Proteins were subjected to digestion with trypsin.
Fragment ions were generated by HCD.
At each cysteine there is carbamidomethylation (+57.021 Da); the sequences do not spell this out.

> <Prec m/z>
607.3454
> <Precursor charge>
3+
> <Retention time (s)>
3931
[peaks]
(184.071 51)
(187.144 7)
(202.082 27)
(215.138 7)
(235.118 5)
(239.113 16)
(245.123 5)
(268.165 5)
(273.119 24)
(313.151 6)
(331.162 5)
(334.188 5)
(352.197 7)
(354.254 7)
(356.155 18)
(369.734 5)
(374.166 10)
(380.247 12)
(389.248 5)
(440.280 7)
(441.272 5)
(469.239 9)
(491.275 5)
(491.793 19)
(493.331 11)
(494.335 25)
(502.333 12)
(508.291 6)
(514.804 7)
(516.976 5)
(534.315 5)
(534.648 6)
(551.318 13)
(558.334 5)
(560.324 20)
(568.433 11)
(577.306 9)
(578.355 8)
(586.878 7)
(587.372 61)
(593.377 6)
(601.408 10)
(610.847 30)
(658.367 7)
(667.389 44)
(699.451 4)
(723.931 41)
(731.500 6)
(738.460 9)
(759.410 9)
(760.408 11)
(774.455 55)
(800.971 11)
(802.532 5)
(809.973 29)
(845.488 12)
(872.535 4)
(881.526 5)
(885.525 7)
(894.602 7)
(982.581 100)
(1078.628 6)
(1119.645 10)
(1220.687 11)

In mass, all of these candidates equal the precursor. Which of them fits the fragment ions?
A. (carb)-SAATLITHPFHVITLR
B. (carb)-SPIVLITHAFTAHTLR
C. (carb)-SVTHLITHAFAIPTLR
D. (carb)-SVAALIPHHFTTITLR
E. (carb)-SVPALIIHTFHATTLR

Answer: A

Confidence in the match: secure, 99%
What each peak is:
y8 982.58
y13(2+) 774.46
b2-H2O 184.07
y11(2+) 667.39
y12(2+) 723.93
y10(2+) 610.85
y14(2+) 809.97
b2 202.08
b3 273.12
y9(2+) 560.32
y8(2+) 491.79
b4-H2O 356.16
int TH 239.11
y9-H2O(2+) 551.32
y15(2+) 845.49
y4 502.33
y10 1220.69
y14-H2O(2+) 800.97
y9 1119.65
b4 374.17
b5-H2O 469.24
y6 738.46
int TL 215.14
int ITH 352.20
int TL-CO 187.14
y7 885.53
a3 245.12
y6(2+) 369.73
int HP 235.12
int ITH-H2O 334.19
y3 389.25